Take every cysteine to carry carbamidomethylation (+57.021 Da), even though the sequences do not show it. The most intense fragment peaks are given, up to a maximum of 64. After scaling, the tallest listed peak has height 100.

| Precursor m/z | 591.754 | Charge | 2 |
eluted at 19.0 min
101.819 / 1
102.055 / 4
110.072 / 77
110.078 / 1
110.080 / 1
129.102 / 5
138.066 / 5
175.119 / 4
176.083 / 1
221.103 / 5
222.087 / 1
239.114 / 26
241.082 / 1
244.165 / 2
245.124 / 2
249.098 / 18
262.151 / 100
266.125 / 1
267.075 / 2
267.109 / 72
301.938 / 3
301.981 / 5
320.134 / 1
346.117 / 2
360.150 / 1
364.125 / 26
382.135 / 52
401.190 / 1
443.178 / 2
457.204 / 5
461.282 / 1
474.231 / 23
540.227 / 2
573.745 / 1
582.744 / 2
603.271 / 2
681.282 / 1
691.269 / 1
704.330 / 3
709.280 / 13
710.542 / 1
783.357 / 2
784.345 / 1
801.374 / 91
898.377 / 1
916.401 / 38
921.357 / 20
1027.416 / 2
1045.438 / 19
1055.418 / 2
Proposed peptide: HEDPTEPDSR [confident]
Elemental formula: C47H71N15O21
Bond coverage: 7 of 9
Precursor neutral mass: 1181.493 Da
Stretches of unproven order: P4-T5, P7-D8
Fragment annotation: [(262.151, "y(2)"), (801.374, "y(7)"), (110.072, "imm(H)"), (267.109, "b(2)"), (382.135, "b(3)"), (916.401, "y(8)"), (364.125, "b(3)-H2O"), (239.114, "a(2)"), (474.231, "y(4)"), (921.357, "b(8)"), (1045.438, "y(9)"), (249.098, "b(2)-H2O"), (709.280, "b(6)"), (457.204, "y(4)-NH3"), (175.119, "y(1)"), (102.055, "imm(E)"), (603.271, "y(5)"), (582.744, "precursor-H2O^2"), (443.178, "int. EDPT"), (540.227, "int. PTEPD"), (245.124, "y(2)-NH3"), (783.357, "y(7)-H2O"), (401.190, "y(7)^2"), (784.345, "y(7)-NH3"), (681.282, "a(6)"), (691.269, "b(6)-H2O"), (360.150, "y(3)-NH3")]

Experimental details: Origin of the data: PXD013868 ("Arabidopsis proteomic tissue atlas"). Sample origin: Arabidopsis thaliana. Experimental condition: strain: Columbia-0; genotype: wild type. The peptides come from proteins digested with trypsin. MS2 spectra: HCD, acquired on Q Exactive HF.